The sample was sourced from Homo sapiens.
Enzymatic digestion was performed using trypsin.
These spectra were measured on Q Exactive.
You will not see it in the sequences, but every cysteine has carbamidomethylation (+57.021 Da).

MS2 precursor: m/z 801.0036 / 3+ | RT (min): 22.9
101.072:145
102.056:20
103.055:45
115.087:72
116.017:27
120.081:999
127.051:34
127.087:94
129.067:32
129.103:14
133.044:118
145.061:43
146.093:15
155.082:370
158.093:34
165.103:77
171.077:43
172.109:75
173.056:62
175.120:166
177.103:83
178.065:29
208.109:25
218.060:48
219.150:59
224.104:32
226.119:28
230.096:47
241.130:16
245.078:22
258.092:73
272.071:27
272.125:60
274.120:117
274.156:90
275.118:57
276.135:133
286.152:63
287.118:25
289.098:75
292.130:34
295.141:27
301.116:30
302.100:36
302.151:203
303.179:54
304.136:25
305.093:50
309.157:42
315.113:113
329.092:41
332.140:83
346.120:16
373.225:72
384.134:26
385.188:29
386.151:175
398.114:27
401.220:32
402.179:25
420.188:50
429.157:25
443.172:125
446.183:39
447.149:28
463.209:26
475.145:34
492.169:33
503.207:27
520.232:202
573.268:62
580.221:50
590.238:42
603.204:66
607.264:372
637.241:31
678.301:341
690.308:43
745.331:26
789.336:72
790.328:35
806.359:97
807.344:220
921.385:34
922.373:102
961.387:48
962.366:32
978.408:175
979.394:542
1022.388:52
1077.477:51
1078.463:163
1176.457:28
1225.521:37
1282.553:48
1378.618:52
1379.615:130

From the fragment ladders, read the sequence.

The precursor m/z of 801.0036 at charge 3+ translates to a neutral mass of 2399.989 Da.

y ions: C-terminus first, starting mass water plus a proton (19.018):
y1 175.120: +156.102 = R
y2 303.179: +128.059 = Q
y3 463.209: +160.030 = C(+57.02)
y4 520.232: +57.023 = G
y5 607.264: +87.032 = S
y6 678.301: +71.037 = A
y7 807.344: +129.043 = a mass that would fit E
y8 922.373: +115.029 = D
y9 979.394: +57.021 = G
y10 1078.463: +99.069 = V
y11 1225.521: +147.058 = F
y12 1282.553: +57.032 = G
y13 1379.615: +97.062 = P
Delta (MH+ - last y): 1021.38 = an unresolved gap

b ladder, read from the N-terminal end, beginning with a proton (1.007):
b2 145.061: +144.054 = a mass that would fit G + S
b3 292.130: +147.069 = F
b4 420.188: +128.058 = Q
b5 580.221: +160.033 = C(+57.02)
b6 637.241: +57.020 = G
b? 1022.388: +385.147 = an unresolved gap
b? 1176.457: +154.069 = a mass that would fit G + P

That gives (144.054 Da)FQCG(385.147 Da)PGFVGD(129.043 Da)ASGCQR; these steps do not settle the rest.

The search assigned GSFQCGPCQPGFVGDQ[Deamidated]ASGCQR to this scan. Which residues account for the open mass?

GS accounts for the 144.054 gap (calc. 144.053).
PC[Carbamidomethyl]Q accounts for the 385.147 gap (calc. 385.142).
Q[Deamidated] accounts for the 129.043 gap (calc. 129.043).
Total: 2399.968 Da calculated, 2399.989 Da from the precursor.

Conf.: 0.98
Peak annotations:
101.072 → imm(Q)
120.081 → imm(F)
127.051 → b2-18
127.087 → int(GP-28)
133.044 → imm(C(cam))
145.061 → b2
155.082 → int(GP)
158.093 → y1-17
173.056 → int(GD)
175.120 → y1
218.060 → int(CG)
226.119 → int(QP)
230.096 → int(PC-28)
245.078 → int(DQ[Deamidated])
258.092 → int(PC)
272.125 → int(VGD)
274.120 → b3-18
276.135 → int(FQ)
286.152 → y2-17
289.098 → int(QC)
292.130 → b3
302.100 → int(GDQ[Deamidated])
302.151 → int(PGF)
303.179 → y2
304.136 → y5^2
305.093 → int(SGC)
315.113 → int(CGP)
346.120 → int(QCG)
386.151 → int(PCQ)
401.220 → int(PGFV)
402.179 → b4-18
420.188 → b4
443.172 → int(QCGP)
446.183 → y3-17
463.209 → y3
475.145 → int(CGPC)
503.207 → y4-17
520.232 → y4
573.268 → int(PGFVGD)
580.221 → b5
590.238 → y5-17
607.264 → y5
637.241 → b6
678.301 → y6
690.308 → y13^2
745.331 → y14-18^2
789.336 → y7-18
807.344 → y7
922.373 → y8
961.387 → y9-18
962.366 → y9-17
979.394 → y9
1022.388 → b9
1078.463 → y10
1176.457 → b11
1225.521 → y11
1282.553 → y12
1379.615 → y13